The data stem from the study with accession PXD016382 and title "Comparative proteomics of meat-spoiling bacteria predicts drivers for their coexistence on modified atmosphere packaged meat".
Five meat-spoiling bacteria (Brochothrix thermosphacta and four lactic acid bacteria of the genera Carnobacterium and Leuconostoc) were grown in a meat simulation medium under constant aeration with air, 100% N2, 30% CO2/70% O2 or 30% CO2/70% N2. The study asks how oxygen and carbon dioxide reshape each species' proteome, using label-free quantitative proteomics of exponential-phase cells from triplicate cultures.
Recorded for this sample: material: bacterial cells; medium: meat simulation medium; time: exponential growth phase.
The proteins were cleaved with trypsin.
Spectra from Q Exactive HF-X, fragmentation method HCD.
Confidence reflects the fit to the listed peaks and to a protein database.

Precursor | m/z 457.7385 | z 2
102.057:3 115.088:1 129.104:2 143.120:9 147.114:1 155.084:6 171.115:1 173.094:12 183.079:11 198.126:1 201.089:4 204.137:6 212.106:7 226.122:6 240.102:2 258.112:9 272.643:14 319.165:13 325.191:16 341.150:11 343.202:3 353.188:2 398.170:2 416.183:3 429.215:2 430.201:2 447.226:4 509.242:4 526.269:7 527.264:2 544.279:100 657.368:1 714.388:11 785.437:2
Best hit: EAGLPQDGK, confident
Formula: C38H63N11O15 | Backbone bonds with an ion: 7 of 8
Peak labels: a(1) at 102.057, y(1)-H2O at 129.104, internal GL-CO at 143.120, y(1) at 147.114, internal GL at 171.115, a(2) at 173.094, b(2)-H2O at 183.079, internal PQ-CO at 198.126, b(2) at 201.089, y(2) at 204.137, internal PQ at 226.122, b(3)-H2O at 240.102, b(3) at 258.112, y(5) 2+ at 272.643, y(3) at 319.165, internal PQD at 341.150, b(4)-H2O at 353.188, internal PQDG at 398.170, y(4)-H2O at 429.215, y(4)-NH3 at 430.201, y(4) at 447.226, y(5)-H2O at 526.269, y(5) at 544.279, y(6) at 657.368, y(7) at 714.388